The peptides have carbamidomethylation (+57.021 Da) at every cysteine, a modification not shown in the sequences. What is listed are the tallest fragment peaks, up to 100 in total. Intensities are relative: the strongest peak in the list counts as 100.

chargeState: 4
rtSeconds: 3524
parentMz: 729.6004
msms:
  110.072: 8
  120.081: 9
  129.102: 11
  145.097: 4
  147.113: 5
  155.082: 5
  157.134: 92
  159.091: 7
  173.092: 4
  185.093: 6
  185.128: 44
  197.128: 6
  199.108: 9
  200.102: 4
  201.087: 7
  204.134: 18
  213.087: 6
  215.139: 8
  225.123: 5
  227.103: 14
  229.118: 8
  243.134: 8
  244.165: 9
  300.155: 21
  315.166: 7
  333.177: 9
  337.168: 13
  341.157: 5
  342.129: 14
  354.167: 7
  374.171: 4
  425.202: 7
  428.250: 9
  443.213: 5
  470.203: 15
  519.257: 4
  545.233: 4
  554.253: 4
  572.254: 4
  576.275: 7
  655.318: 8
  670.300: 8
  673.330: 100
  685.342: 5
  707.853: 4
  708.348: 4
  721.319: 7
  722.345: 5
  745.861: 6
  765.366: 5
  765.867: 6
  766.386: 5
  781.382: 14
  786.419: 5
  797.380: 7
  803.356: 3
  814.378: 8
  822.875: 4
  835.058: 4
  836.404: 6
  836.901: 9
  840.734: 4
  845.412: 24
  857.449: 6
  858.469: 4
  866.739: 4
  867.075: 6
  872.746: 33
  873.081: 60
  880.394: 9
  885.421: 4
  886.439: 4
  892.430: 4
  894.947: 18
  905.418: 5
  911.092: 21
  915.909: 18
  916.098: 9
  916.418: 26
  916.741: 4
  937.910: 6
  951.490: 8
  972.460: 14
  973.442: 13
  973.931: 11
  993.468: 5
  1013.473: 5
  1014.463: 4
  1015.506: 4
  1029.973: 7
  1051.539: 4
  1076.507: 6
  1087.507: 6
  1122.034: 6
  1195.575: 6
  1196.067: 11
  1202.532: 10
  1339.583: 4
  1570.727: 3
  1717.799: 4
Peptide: ALDPEFGTVKEEIFHDDDAIPGWEGK
Reliability: secure
Modifications: none
Mass error: +2.2 ppm
Cleavages seen: 15 of 25
Neutral mass: 2914.372 Da
Residues the ladder does not order: A1-L2, P4-E5, F6-V9, K10-F14
Peak labels: 110.07 -> imm(H) | 120.08 -> imm(F) | 129.10 -> y1-H2O | 147.11 -> y1 | 155.08 -> internal-PG | 157.13 -> a2 | 159.09 -> imm(W) | 185.09 -> internal-DP-CO | 185.13 -> b2 | 199.11 -> internal-PE-CO | 204.13 -> y2 | 213.09 -> internal-DP | 215.14 -> internal-EI-CO | 225.12 -> internal-EI-H2O | 227.10 -> internal-PE | 229.12 -> internal-LD | 243.13 -> internal-EI | 300.16 -> b3 | 315.17 -> y3-H2O | 333.18 -> y3 | 337.17 -> y6++ | 342.13 -> internal-DPE | 374.17 -> internal-PEF | 470.20 -> internal-PGWE | 519.26 -> y4 | 576.28 -> y5 | 670.30 -> y12++ | 786.42 -> y7 | 797.38 -> y21+++ | 857.45 -> y8 | 872.75 -> y23+++ | 873.08 -> y23+++ iso1 | 911.09 -> y24+++ | 972.46 -> prec+++ | 993.47 -> y17++ | 1029.97 -> b18++ | 1087.51 -> y10 | 1122.03 -> b20++ | 1195.58 -> y21++ | 1196.07 -> y21++ iso1 | 1202.53 -> y11 | 1339.58 -> y12

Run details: In terms of species, the sample is from Homo sapiens. The proteins had been digested by trypsin. Method used for fragmentation: HCD.